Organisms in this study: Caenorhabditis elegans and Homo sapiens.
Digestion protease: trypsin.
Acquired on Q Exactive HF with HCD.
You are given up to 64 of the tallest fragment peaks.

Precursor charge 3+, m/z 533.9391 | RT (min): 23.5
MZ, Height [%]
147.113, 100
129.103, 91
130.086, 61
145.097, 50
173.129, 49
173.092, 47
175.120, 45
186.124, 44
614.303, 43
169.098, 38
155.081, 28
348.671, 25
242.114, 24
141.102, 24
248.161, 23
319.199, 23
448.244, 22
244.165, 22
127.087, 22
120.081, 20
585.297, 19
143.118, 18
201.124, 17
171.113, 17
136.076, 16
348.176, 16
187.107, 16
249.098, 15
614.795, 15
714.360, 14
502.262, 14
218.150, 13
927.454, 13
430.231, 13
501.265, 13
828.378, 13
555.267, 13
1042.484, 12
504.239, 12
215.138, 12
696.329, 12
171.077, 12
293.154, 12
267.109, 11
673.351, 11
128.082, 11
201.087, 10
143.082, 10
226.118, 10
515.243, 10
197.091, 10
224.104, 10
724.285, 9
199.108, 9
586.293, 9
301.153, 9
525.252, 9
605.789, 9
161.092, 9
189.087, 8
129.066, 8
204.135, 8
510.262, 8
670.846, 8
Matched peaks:
mz,ion
147.113,y1
129.103,y1-H2O
130.086,y1-NH3
145.097,a2
173.129,SI-CO internal
173.092,b2
614.303,y10++
155.081,b2-H2O
348.671,y6-NH3++
242.114,b3-H2O
248.161,y2
319.199,y3
448.244,y4
585.297,y5
201.124,SI internal
348.176,y6-H2O++
249.098,HE-H2O internal
714.360,y12++
927.454,y8
430.231,y4-H2O
501.265,SIK(cam)D internal
828.378,y7
1042.484,y9
696.329,y6-NH3
171.077,TS-H2O internal
293.154,y5++
267.109,HE internal
673.351,b6
201.087,EA internal
515.243,K(cam)DVD internal
301.153,K(cam)D internal
605.789,y10-NH3++
161.092,TS-CO internal
189.087,TS internal
510.262,y13+++
670.846,y11++
Proposed peptides: {"ATSIK(cam)DVDQHEATK": 0.90}
Mods: carbamidomethylation on K5
Chemical formula: C66H110N20O26
Monoisotopic mass: 1598.7900 Da
Error: +3.4 ppm
Explained intensity: 65%
Bond coverage: 12 of 13
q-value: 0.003
Protein match: Small ribosomal subunit protein eS19 (rps-19, O18650)
Residues: 4-17
Neutral mass: 1598.795 Da